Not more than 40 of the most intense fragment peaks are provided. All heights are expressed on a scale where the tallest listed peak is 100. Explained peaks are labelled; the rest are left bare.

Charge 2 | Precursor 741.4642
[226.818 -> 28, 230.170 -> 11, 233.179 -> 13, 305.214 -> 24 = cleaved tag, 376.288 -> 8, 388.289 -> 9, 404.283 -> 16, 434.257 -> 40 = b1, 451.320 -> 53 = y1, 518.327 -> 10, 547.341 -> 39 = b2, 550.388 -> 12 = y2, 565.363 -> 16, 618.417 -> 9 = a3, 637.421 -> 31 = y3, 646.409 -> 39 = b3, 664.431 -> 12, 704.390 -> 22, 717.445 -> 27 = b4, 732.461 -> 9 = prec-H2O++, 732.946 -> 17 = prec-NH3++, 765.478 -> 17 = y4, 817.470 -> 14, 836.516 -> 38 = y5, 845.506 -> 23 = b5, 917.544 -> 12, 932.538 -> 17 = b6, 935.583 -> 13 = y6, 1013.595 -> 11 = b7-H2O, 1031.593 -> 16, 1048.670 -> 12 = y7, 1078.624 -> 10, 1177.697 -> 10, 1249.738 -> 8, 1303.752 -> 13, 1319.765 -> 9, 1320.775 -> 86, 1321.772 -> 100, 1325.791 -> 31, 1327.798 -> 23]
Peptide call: (+304.21)-ELVAQSVK(+304.21) 0.99
PTMs: a TMTpro tag on the N-terminus and a TMTpro tag on K8
Chemical formula: C54[13C]14H118N12[15N]4O19
Precursor mass error: +1.9 ppm
Cleavages seen: 7 of 7
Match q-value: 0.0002
From protein: Adventurous gliding motility protein U (agmU, Q6MMZ1)
Residues: 828-835
Neutral mass: 1480.914 Da
Stretches of unproven order: none

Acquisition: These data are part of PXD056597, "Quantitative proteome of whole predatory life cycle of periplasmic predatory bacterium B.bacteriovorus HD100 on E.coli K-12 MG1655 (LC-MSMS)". Biological source: Bdellovibrio bacteriovorus HD100. Sample details: strain: HD100 and K-12 MG1655; material: cell pellet; genotype: wild type; medium: Ca/HEPES buffer. The proteins underwent trypsin digestion. Tandem mass spectra were obtained on Orbitrap Fusion Lumos.